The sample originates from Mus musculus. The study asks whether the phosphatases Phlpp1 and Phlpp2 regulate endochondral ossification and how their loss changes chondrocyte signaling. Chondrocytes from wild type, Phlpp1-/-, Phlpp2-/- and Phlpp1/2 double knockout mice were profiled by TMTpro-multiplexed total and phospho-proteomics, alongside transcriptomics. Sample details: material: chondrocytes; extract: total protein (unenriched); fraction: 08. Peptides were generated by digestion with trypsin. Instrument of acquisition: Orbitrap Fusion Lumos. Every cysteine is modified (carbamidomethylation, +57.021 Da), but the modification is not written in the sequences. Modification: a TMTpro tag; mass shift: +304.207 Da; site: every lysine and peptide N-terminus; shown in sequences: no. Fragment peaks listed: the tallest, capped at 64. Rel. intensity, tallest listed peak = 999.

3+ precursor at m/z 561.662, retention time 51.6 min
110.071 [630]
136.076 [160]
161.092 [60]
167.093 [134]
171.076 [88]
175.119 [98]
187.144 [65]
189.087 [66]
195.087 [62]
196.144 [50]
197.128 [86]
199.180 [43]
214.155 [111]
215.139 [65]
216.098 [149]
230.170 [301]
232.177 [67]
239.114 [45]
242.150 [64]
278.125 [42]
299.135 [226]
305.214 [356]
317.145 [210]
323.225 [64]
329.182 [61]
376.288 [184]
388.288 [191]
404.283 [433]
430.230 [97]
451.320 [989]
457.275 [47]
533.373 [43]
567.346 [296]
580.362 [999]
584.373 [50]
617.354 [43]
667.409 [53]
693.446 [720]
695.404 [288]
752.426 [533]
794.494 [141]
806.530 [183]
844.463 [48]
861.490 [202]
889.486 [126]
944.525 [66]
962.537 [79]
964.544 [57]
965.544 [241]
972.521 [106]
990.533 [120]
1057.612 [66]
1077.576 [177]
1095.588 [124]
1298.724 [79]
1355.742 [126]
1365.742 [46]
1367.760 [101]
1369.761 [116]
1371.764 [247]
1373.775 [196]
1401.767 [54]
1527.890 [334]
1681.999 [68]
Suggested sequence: VYQGHTLEK
Conf.: very strong, 99%
Molecular formula: C64[13C]14H125N15[15N]4O21 | Theoretical neutral mass: 1681.9649 Da | Matched intensity: 61% | Backbone bonds with an ion: 8 of 8 | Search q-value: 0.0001 | Protein: Alpha-1,3-mannosyl-glycoprotein 4-beta-N-acetylglucosaminyltransferase A (Mgat4a, Q812G0) | Order not shown by the fragments: none
Marked peaks: y2+ = 580.362, y1+ = 451.320, y3+ = 693.446, imm(H) = 110.071, b4+ = 752.426, b1+ = 404.283, whole tag = 305.214, b2+ = 567.346, b3+ = 695.404, a5+ = 861.490, a1+ = 376.288, imm(Y) = 136.076, y4+ = 794.494, int. GH-CO = 167.093, b5+ = 889.486, b6+ = 990.533, b6-H2O+ = 972.521, int. TL-H2O = 197.128, a6+ = 962.537, int. TL = 215.139, int. TL-CO = 187.144, int. GH = 195.087, a3+ = 667.409, y5-H2O++ = 457.275, int. HT = 239.114